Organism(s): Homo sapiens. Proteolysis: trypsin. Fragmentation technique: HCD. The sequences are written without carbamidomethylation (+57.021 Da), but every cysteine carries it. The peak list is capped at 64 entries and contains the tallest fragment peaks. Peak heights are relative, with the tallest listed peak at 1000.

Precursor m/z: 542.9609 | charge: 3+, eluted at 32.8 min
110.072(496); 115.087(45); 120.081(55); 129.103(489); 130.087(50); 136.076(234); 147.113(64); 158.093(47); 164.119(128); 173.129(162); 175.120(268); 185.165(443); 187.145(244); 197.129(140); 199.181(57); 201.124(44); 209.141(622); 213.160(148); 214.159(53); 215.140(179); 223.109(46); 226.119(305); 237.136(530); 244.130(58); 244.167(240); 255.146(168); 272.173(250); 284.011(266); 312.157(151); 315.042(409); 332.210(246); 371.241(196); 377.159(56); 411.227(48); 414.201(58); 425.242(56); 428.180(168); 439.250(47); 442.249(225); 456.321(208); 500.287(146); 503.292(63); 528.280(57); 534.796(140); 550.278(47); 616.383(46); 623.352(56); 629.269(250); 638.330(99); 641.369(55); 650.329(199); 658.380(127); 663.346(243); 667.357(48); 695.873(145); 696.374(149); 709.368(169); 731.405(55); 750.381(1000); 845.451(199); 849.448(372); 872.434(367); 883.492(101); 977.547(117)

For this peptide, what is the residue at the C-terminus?
R = arginine.

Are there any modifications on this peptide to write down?
No reportable modification.

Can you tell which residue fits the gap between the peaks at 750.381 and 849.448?
The gap comes to 99.067. The residue that fits is valine (V), residue mass 99.068.

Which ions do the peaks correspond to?
750.381 = y6; 209.141 = a2; 237.136 = b2; 110.072 = imm. H; 185.165 = internal VL-CO; 849.448 = y7; 175.120 = y1; 272.173 = y2; 332.210 = b3-H2O; 663.346 = y5; 136.076 = imm. Y; 650.329 = b6; 371.241 = y3; 255.146 = y2-NH3; 696.374 = y12^2+i; 213.160 = internal VL; 500.287 = y4; 695.873 = y12^2; 197.129 = internal VP; 977.547 = y8; 244.130 = internal DK; 414.201 = internal LGQD; 158.093 = y1-NH3; 439.250 = b8^2

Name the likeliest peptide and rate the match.
1. HVLGQDKVSYEVPR	99%

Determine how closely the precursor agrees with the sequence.
Using the theoretical m/z of 542.9581, one obtains an error of +5.1 ppm.

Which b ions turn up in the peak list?
b2, b6 and b8.